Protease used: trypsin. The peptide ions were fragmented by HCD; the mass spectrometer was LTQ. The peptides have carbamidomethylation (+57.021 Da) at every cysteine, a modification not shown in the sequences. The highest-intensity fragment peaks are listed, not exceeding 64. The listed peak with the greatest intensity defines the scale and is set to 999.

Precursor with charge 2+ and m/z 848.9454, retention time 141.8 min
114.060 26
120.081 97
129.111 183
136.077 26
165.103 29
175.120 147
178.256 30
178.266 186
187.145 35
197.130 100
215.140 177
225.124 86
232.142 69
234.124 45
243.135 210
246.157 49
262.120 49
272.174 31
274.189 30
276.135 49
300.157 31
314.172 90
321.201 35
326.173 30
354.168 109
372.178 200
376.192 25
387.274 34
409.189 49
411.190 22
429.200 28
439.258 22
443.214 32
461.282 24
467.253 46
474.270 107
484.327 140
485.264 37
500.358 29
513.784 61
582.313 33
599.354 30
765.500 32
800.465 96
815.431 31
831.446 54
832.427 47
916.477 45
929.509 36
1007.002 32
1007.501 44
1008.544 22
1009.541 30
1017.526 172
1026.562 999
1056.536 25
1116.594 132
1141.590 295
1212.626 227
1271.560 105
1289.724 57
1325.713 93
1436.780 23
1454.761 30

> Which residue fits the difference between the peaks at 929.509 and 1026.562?
The distance between the peaks is 97.053, which fits the residue mass of proline (P), 97.053.

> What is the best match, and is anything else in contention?
- ELELADPEGNEILVR, 99%

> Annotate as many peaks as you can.
175.120 (y1); 215.140 (a2); 225.124 (b2-H2O); 243.135 (b2); 274.189 (y2); 300.157 (LAD internal); 314.172 (ELA internal); 354.168 (b3-H2O); 372.178 (b3); 387.274 (y3); 429.200 (ELAD internal); 467.253 (b4-H2O); 485.264 (b4); 500.358 (y4); 513.784 (y9++); 800.465 (y7); 929.509 (y8); 1008.544 (y9-H2O); 1009.541 (y9-NH3); 1026.562 (y9); 1141.590 (y10); 1212.626 (y11); 1325.713 (y12); 1454.761 (y13)

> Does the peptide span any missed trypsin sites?
Missed sites: 0.

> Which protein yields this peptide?
Probable aryl-alcohol dehydrogenase protein (RHE_PD00132, Q8KL46), residues 20 to 34.

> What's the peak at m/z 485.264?
Assignment for m/z 485.264: b4, i.e. the first 4 residues (ELEL), charge 1+.

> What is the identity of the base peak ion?
The peak at m/z 1026.562 is assigned to y9, which represents the last 9 residues (PEGNEILVR), charge 1+.